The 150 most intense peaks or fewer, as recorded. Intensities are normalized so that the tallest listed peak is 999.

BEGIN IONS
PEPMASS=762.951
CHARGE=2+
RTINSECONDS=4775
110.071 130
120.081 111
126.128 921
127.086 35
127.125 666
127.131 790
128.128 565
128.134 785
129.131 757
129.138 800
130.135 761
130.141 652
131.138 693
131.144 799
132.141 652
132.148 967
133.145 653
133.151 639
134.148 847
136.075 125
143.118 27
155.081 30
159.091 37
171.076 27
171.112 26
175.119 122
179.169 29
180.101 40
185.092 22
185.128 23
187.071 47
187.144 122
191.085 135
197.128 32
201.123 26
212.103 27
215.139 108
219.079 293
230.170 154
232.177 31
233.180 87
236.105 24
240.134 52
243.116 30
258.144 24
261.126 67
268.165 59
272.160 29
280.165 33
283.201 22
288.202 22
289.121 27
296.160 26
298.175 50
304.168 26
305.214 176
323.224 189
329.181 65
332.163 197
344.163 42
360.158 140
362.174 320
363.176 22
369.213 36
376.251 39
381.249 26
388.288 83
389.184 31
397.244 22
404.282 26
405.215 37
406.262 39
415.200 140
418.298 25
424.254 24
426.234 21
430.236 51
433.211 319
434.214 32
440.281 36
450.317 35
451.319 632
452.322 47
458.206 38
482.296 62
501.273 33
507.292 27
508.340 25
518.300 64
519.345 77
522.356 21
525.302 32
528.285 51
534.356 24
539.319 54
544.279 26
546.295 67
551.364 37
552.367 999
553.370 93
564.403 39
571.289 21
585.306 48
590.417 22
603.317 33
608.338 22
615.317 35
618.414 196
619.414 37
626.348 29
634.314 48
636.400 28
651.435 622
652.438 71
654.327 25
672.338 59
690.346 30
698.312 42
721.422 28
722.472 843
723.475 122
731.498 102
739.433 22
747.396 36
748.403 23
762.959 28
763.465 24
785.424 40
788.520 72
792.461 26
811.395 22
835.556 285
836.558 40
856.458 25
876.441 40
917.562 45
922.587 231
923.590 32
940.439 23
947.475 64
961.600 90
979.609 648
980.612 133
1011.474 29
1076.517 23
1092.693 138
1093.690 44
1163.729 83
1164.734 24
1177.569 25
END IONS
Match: TLM(ox)ALGSLAVTK(tmtpro)
Match confidence: high
Chemical formula: C61[13C]7H122N14[15N]2O20S; Theoretical neutral mass: 1523.8918 Da; Bond coverage: 10 of 11; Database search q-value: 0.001; From protein: Transgelin (TAGLN, Q01995); Protein positions: 129-140; Protein's organism: Homo sapiens; Neutral mass: 1523.887 Da
Ions assigned:
451.319 y1 +K(tmtpro)
552.367 y2 +T
651.435 y3 +V
722.472 y4 +A
835.556 y5 +L
922.587 y6 +S
979.609 y7 +G
1092.693 y8 +L
1163.729 y9 +A
215.139 b2 +TL
362.174 b3 +M(ox)
433.211 b4 +A
546.295 b5 +L
603.317 b6 +G
690.346 b7 +S
534.356 y2-H2O
961.600 y7-H2O
197.128 b2-H2O
298.175 b3-CH4SO
344.163 b3-H2O
369.213 b4-CH4SO
415.200 b4-H2O
482.296 b5-CH4SO
528.285 b5-H2O
539.319 b6-CH4SO
585.306 b6-H2O
626.348 b7-CH4SO
672.338 b7-H2O
739.433 b8-CH4SO
785.424 b8-H2O
856.458 b9-H2O
187.144 a2
405.215 a4
518.300 a5
143.118 int(LG-CO)
171.112 int(LG)
185.128 int(AL)
191.085 int(M(ox)A-CO)
201.123 int(SL)
219.079 int(M(ox)A)
240.134 int(LGS-H2O)
258.144 int(LGS)
261.126 int(LM(ox))
272.160 int(SLA)
329.181 int(ALGS)
332.163 int(LM(ox)A)
389.184 int(M(ox)ALG)
305.214 tag ion
126.128 reporter
127.125 reporter
127.131 reporter
128.128 reporter
128.134 reporter
129.131 reporter
129.138 reporter
130.135 reporter
130.141 reporter
131.138 reporter
131.144 reporter
132.141 reporter
132.148 reporter
133.145 reporter
133.151 reporter
134.148 reporter
363.176 b3 M+1
434.214 b4 M+1
452.322 y1 M+1
553.370 y2 M+1
652.438 y3 M+1
723.475 y4 M+1
836.558 y5 M+1
923.590 y6 M+1
980.612 y7 M+1
1093.690 y8 M+1
1164.734 y9 M+1

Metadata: This one is from Homo sapiens. Enzymatic digestion was performed using trypsin. The measurements used Orbitrap Exploris 480 as the mass spectrometer and HCD for fragmentation.